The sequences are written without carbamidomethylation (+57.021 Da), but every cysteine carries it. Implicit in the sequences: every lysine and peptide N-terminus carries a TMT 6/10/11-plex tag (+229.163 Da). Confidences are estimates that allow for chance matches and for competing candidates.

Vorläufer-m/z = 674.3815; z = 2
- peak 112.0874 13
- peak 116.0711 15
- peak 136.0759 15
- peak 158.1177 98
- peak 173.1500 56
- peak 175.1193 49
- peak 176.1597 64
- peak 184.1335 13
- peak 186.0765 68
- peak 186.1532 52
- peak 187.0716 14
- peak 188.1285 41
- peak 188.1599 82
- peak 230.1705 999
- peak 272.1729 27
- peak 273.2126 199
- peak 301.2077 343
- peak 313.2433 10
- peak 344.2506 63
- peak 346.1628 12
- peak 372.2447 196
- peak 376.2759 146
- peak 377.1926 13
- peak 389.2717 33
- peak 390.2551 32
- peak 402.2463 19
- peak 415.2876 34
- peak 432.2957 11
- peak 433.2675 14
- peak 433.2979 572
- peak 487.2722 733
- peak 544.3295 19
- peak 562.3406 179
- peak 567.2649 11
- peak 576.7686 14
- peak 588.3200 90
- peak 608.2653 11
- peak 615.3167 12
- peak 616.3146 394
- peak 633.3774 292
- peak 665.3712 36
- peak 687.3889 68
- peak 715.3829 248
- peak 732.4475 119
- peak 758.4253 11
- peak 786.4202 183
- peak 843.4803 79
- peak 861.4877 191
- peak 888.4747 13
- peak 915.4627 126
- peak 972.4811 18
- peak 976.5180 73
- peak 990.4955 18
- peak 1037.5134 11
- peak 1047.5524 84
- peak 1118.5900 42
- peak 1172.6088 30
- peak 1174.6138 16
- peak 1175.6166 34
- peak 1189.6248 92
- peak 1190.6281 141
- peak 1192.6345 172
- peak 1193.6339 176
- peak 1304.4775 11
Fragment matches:
376.2759: y1
433.2979: y2
562.3406: y3
633.3774: y4
732.4475: y5
861.4877: y6
976.5180: y7
1047.5524: y8
301.2077: b1
372.2447: b2
487.2722: b3
616.3146: b4
715.3829: b5
786.4202: b6
915.4627: b7
972.4811: b8
415.2876: y2-18
544.3295: y3-18
843.4803: y6-18
273.2126: a1
344.2506: a2
588.3200: a4
687.3889: a5
758.4253: a6
665.3712: p-18^2
187.0716: AD internal
230.1705: whole tag
Sequence: AADEVAEGK (confident, 99%)
Modifications: only the fixed ones | Matched intensity: 78% | Backbone bonds with an ion: 8 of 8 | Source protein: Fumarate hydratase, mitochondrial (Fh, P97807) | Protein positions: 120-128 | Protein's organism: Mus musculus | Order not fixed by the main ion series: none

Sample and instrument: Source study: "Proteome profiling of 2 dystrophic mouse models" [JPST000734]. The sample was sourced from Mus musculus. The sample was digested using trypsin. Run on Q Exactive, fragmented with HCD.